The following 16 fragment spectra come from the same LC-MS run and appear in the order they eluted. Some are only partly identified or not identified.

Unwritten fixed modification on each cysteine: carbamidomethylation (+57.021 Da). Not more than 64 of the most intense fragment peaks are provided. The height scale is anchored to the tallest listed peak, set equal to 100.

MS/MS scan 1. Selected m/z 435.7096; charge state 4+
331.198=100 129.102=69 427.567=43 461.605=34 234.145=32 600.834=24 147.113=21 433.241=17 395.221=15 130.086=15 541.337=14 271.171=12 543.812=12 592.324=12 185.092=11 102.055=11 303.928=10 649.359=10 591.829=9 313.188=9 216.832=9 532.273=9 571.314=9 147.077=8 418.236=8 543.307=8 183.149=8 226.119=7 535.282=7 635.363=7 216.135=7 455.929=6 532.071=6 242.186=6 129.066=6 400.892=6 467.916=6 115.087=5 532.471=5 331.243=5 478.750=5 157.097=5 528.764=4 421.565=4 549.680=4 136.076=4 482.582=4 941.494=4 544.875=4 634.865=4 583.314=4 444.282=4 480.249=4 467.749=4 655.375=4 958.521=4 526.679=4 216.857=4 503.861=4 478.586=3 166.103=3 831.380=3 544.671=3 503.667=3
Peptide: TCSPFAEEFEPLPSK selected as M+1 [fairly confident]
Assigned peaks:
102.06  imm(E)
129.10  y1-18
130.09  y1-17
147.11  y1
157.10  y3-18^2
166.10  y3^2
216.14  y2-18
234.15  y2
271.17  y5^2
313.19  y3-18
331.20  y3
444.28  y4
541.34  y5

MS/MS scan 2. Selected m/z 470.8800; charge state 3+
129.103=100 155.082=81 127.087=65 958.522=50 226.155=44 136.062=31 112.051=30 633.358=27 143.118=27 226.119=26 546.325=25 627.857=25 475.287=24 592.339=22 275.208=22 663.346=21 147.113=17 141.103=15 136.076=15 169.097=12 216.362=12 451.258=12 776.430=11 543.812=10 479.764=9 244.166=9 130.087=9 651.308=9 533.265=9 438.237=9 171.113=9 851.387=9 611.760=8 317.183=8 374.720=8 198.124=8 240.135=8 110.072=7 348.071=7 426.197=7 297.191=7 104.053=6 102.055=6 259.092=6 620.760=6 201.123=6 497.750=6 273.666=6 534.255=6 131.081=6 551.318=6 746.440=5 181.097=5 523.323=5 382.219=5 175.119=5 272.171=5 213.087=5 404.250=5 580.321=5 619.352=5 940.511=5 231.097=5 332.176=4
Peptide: AVEEMN(deam)GKEMSGK [doubtful]
Assigned peaks:
102.06  imm(E)
104.05  imm(M)
129.10  y1-18
130.09  y1-17
143.12  a2
147.11  y1
171.11  b2
426.20  y8^2
611.76  y11-18^2
620.76  y11^2
851.39  y8

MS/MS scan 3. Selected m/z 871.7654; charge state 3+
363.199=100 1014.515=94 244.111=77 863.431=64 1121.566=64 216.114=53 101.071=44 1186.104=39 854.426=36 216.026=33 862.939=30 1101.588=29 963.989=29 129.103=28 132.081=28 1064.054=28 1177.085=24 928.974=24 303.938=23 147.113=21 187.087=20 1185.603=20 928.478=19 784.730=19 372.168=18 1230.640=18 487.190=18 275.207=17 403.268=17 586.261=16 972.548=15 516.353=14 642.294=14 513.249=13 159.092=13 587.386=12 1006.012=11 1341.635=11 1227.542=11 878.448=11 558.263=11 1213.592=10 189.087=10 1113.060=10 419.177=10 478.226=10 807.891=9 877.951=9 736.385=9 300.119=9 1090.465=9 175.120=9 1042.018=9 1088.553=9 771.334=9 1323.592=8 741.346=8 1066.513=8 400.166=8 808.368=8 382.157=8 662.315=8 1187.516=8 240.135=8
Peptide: GWQDVTATN(deam)AYKKTSETLSQAGQK [leaning]; GWQDVTATNAYKKTSETLSQAGQ(deam)K [doubtful]
The doubt is over which residue is modified.
Assigned peaks, taking the likeliest candidate:
101.07  imm(Q)
129.10  y1-18
147.11  y1
159.09  imm(W)
216.11  a2
244.11  b2
372.17  b3
419.18  int. TSET
487.19  b4
586.26  b5
877.95  y16^2
878.45  y16^2 iso1
928.48  y17^2
928.97  y17^2 iso1
963.99  y18^2
1006.01  y19-17^2
1014.52  y19^2
1042.02  b19^2
1064.05  y20^2
1113.06  y21-17^2
1121.57  y21^2
1177.09  y22-17^2
1185.60  y22^2
1186.10  y22^2 iso1

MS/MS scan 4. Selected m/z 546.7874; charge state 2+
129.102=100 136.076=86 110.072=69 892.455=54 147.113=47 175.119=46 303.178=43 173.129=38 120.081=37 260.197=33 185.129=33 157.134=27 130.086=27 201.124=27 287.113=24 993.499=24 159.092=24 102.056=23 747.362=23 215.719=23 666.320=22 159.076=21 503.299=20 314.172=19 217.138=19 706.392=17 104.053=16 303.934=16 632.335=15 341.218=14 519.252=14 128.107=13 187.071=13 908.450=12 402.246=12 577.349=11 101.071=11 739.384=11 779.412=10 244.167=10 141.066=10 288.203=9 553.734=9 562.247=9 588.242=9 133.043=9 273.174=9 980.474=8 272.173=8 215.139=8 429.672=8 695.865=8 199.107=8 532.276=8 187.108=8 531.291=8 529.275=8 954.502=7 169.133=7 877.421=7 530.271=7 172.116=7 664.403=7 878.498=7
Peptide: LAELFTN(deam)QR [confident]
Assigned peaks:
101.07  imm(Q)
102.06  imm(E)
120.08  imm(F)
157.13  a2
175.12  y1
185.13  b2
303.18  y2
314.17  b3
519.25  y4
666.32  y5
779.41  y6
908.45  y7

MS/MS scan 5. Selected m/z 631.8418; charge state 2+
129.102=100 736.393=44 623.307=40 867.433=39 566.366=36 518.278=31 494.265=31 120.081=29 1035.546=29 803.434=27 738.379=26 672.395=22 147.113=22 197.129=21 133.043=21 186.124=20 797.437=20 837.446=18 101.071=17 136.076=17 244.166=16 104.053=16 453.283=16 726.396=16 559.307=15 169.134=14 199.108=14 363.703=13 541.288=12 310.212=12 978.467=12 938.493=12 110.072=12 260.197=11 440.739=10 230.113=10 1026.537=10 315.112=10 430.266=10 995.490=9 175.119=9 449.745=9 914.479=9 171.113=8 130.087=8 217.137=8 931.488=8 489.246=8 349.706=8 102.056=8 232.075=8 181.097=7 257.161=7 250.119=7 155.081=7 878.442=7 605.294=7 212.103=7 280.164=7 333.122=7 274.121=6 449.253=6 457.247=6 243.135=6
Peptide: AGVPTVSFSELR [fairly confident]
Assigned peaks:
101.07  a2
102.06  imm(E)
120.08  imm(F)
175.12  y1
518.28  y9^2
738.38  y6
837.45  y7
938.49  y8
1035.55  y9

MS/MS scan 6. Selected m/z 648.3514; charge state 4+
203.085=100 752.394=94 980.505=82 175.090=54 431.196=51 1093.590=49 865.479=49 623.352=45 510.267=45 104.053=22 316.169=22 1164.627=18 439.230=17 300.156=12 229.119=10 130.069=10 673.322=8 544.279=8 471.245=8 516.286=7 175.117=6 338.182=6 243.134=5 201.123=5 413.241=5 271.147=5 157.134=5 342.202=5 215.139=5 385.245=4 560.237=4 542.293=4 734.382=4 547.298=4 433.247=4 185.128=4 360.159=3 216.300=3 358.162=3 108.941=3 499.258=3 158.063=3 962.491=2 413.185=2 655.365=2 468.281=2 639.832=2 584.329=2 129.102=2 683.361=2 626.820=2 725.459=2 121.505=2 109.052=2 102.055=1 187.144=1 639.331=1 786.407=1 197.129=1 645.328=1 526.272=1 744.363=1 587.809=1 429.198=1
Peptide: no peptide assigned

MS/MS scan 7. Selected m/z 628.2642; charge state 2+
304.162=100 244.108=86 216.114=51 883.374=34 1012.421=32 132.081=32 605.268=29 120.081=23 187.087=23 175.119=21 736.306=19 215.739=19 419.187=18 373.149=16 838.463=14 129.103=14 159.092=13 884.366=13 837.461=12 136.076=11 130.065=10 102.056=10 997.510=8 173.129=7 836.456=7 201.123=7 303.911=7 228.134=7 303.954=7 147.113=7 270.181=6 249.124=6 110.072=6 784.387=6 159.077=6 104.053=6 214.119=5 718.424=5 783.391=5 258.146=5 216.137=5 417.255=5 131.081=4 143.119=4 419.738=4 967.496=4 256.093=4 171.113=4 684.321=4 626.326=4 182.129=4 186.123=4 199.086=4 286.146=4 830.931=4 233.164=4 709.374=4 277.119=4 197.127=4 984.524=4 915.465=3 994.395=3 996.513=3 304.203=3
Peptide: GWEFMWN(deam)ER [confident]
Assigned peaks:
102.06  imm(E)
104.05  imm(M)
120.08  imm(F)
159.09  imm(W)
175.12  y1
216.11  a2
244.11  b2
249.12  int. EF-28
277.12  int. EF
304.16  y2
373.15  b3
419.19  y3
605.27  y4
736.31  y5
883.37  y6
994.40  y7-18
1012.42  y7

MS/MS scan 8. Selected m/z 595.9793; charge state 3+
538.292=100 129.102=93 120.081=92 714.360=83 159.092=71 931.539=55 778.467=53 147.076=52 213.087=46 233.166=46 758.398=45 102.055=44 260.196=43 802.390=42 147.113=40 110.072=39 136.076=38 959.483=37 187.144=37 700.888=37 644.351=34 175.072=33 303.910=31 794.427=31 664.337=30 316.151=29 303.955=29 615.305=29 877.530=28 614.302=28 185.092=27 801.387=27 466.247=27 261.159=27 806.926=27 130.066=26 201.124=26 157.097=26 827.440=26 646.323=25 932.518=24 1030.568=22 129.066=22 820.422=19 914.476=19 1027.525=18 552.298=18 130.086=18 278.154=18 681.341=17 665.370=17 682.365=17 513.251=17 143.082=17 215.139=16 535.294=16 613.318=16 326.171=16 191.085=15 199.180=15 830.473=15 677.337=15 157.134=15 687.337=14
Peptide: TIRPMDIEAIE(-h2o)ASVMK [leaning]; TIRPMDIE(-h2o)AIEASVMK [doubtful]; TIRPMDIEAIEAS(-h2o)VMK [doubtful]
The doubt is over which residue is modified.
Assigned peaks, taking the likeliest candidate:
102.06  imm(E)
129.10  y1-18
130.09  y1-17
147.11  y1
187.14  a2
215.14  b2
278.15  y2
535.29  y5
646.32  y6
714.36  b6
820.42  b15^2
827.44  b7
959.48  y9
1027.53  b9

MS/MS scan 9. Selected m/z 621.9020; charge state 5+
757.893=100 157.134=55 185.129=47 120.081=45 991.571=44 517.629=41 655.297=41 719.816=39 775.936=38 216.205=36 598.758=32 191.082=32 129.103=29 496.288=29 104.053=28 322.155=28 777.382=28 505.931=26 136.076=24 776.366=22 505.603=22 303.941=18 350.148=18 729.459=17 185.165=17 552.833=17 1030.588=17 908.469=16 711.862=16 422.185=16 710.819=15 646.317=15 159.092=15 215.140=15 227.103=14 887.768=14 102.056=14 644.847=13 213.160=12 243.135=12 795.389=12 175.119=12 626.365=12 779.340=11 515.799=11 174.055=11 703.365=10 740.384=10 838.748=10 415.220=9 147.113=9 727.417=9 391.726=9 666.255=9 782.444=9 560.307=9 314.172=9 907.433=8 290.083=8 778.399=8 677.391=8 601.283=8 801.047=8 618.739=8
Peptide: KYVMSWIKPGMTMIEICEKLEDCSR selected as M+1 [confident]
Assigned peaks:
102.06  imm(E)
104.05  imm(M)
136.08  imm(Y)
159.09  imm(W)
175.12  y1
422.19  y3
598.76  y9^2
655.30  y10^2
666.26  y5
703.37  b12-17^2
710.82  y11-18^2
711.86  b12^2
719.82  y11^2
776.37  y12^2
777.38  b13^2
779.34  y6
795.39  b6
907.43  y7
908.47  b7

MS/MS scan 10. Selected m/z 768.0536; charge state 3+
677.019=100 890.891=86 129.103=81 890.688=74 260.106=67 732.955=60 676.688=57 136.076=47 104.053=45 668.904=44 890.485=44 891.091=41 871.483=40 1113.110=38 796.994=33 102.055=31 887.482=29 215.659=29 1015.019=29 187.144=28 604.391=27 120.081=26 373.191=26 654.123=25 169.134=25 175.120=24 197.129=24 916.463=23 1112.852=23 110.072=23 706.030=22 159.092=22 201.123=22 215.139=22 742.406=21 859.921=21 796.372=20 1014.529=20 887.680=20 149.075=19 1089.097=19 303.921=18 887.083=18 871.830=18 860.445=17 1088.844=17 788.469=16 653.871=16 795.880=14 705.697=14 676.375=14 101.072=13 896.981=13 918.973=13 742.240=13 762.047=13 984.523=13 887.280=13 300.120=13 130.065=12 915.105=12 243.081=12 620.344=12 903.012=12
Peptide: WSPVIKDVMEDVVEDRLDR selected as M+1 [leaning]
Assigned peaks:
102.06  imm(E)
104.05  imm(M)
159.09  imm(W)
175.12  y1
676.69  y17^3
677.02  y17^3 iso1
705.70  y18^3
706.03  y18^3 iso1
762.05  precursor-17^3
795.88  y13^2
859.92  y14^2
916.46  y15^2
984.52  y8-17
1014.53  y17^2

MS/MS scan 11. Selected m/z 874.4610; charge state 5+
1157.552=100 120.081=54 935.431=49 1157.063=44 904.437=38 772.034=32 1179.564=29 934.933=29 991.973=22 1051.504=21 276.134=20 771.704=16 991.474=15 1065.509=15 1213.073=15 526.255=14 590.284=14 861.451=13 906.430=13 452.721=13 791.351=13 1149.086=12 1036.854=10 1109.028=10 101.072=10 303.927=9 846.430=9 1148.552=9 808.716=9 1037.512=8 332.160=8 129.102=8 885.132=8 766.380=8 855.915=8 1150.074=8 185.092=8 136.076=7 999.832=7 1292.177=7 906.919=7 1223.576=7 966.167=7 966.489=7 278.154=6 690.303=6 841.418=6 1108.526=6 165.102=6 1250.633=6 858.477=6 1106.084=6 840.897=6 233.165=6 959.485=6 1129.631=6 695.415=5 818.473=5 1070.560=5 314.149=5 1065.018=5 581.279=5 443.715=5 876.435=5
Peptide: EKNPLLYLTGIQTDQAGDISCTAEINPLKLPHTAPSVSFK selected as M+1 [doubtful]
Assigned peaks:
101.07  imm(Q)
120.08  imm(F)
129.10  y1-18
136.08  imm(Y)
695.42  b6
818.47  y15^2
858.48  b7
861.45  y24^3
885.13  y25^3
966.17  y27^3
999.83  y28^3
1070.56  y10
1129.63  b10
1149.09  y21^2

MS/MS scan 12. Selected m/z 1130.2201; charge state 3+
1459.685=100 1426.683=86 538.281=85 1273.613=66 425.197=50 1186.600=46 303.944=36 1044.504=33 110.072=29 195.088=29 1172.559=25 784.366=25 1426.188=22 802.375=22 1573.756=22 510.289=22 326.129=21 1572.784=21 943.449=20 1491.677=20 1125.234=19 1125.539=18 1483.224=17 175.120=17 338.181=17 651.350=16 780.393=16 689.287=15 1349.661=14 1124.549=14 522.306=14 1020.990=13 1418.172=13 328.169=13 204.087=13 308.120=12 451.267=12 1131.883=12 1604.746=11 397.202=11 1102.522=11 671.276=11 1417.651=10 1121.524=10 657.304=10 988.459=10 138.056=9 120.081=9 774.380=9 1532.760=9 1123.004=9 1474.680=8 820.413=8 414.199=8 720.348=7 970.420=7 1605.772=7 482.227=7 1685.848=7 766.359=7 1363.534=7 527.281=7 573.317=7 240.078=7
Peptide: HGMVIPSMYNNLGLFIN(deam)HYPNGVVTVNCAR [doubtful]; HGMVIPSMYNN(deam)LGLFINHYPNGVVTVNCAR [doubtful]; HGMVIPSMYN(deam)NLGLFINHYPNGVVTVNCAR [doubtful]
The doubt is over which residue is modified.
Assigned peaks, taking the likeliest candidate:
110.07  imm(H)
120.08  imm(F)
175.12  y1
195.09  b2
308.12  b3-18
326.13  b3
397.20  a4
425.20  b4
510.29  a5
538.28  b5
720.35  y6
943.45  b17-17^2
1124.55  precursor-17^3
1186.60  y11
1349.66  y12
1426.19  y25^2
1483.22  b27-18^2

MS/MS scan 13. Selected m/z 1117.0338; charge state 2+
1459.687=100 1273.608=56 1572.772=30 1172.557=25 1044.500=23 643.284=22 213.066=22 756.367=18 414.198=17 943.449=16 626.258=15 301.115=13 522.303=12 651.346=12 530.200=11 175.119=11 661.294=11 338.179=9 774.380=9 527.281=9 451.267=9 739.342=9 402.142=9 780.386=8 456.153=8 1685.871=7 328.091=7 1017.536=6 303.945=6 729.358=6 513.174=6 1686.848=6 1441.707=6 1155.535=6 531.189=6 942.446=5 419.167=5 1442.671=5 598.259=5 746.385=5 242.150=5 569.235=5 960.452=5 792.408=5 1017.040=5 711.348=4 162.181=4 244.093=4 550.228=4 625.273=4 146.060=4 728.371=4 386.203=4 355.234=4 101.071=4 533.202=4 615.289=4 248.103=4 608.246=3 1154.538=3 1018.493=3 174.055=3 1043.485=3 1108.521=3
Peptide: GW(kyn)GDQLIWTQTYEEALYR [fairly confident]
Assigned peaks:
101.07  imm(Q)
175.12  y1
242.15  int. QL
244.09  int. DQ
248.10  b2
301.12  int. GDQ
338.18  y2
355.23  int. QLI
402.14  b4-18
414.20  int. GDQL
451.27  y3
522.30  y4
530.20  b5-18
531.19  b5-17
643.28  b6-18
651.35  y5
661.29  b6
746.39  a7
756.37  b7-18
774.38  b7
780.39  y6
942.45  b8-18
943.45  y7
960.45  b8
1043.49  b9-18
1044.50  y8
1108.52  precursor-17^2
1154.54  y9-18
1155.54  y9-17
1172.56  y9
1273.61  y10
1442.67  y11-17
1459.69  y11
1572.77  y12

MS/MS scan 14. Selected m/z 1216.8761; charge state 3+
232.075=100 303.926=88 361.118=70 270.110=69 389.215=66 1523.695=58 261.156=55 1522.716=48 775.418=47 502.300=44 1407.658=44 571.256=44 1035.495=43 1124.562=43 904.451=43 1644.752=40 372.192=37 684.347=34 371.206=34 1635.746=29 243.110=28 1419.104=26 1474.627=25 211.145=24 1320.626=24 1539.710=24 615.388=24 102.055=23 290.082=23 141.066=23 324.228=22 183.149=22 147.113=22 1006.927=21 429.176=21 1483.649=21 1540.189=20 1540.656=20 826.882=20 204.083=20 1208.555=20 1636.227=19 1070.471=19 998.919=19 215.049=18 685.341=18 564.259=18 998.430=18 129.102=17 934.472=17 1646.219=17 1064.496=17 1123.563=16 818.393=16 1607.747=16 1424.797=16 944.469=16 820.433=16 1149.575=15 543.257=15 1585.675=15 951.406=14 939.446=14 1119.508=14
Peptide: ACEPIIQN(deam)FCHDVADNQIDSGDLMECLIQNK [tentative]; ACEPIIQNFCHDVADN(deam)QIDSGDLMECLIQNK [doubtful]
The doubt is over which residue is modified.
Assigned peaks, taking the likeliest candidate:
102.06  imm(E)
129.10  y1-18
147.11  y1
183.15  int. PI-28
204.08  a2
211.15  int. PI
232.08  b2
243.11  int. NQ
261.16  y2
290.08  int. CE
324.23  int. PII
361.12  b3
371.21  y3-18
372.19  y3-17
389.22  y3
429.18  int. ADNQ
502.30  y4
543.26  a5
571.26  b5
615.39  y5
684.35  b6
775.42  y6
818.39  y14^2
904.45  y7
939.45  y16^2
998.43  b17-18^2
998.92  b17-17^2
1035.50  y8
1320.63  y11
1407.66  y12
1419.10  y24^2
1474.63  y25-17^2
1522.72  y13
1539.71  y26^2
1585.68  b13
1635.75  y14
1636.23  y28-17^2
1644.75  y28^2

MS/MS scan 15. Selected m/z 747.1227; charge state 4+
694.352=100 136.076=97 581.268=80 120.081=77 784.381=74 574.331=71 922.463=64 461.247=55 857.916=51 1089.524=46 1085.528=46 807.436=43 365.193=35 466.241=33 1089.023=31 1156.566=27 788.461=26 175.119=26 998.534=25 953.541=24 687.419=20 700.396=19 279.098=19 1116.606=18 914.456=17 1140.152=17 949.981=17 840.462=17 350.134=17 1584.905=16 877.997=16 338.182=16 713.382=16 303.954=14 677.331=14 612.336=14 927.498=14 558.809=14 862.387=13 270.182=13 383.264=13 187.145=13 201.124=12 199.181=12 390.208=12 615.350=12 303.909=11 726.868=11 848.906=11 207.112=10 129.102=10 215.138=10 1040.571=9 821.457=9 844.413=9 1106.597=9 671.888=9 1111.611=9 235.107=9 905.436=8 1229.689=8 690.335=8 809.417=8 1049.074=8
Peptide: GLSPTDAPHAGVSPAEYYHQM(ox)ALLTGQR selected as M+2 [tentative]
Assigned peaks:
136.08  imm(Y)
175.12  y1
365.19  int. HAGV
461.25  y4
574.33  y5
687.42  y6
848.91  y14^2

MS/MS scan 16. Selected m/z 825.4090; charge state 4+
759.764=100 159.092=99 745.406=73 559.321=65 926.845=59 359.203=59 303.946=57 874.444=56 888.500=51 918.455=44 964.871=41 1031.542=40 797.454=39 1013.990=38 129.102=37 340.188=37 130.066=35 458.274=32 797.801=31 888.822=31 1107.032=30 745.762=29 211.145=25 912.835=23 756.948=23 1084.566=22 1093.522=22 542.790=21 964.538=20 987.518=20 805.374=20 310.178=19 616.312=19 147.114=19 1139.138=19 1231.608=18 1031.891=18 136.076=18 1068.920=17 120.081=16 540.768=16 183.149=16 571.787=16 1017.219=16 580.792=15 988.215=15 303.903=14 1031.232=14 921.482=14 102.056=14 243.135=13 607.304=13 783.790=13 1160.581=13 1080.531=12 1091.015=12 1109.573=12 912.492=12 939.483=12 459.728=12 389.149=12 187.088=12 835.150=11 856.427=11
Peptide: AVEKFGEENIEVYHSFFWPLEWTVPSR selected as M+2 [fairly confident]
Assigned peaks:
102.06  imm(E)
120.08  imm(F)
136.08  imm(Y)
159.09  imm(W)
340.19  int. PLE
359.20  y3
458.27  y4
542.79  y9^2
559.32  y5
745.41  y6
856.43  y7-18
874.44  y7
987.52  y8
1013.99  b17^2
1084.57  y9
1107.03  b18^2

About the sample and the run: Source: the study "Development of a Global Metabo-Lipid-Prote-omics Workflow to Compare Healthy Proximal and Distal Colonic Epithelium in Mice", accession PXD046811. The biological material was derived from Mus musculus. Experimental condition: genotype: wild type; health: healthy. enzyme=trypsin. Which instrument and fragmentation? Q Exactive HF-X and HCD.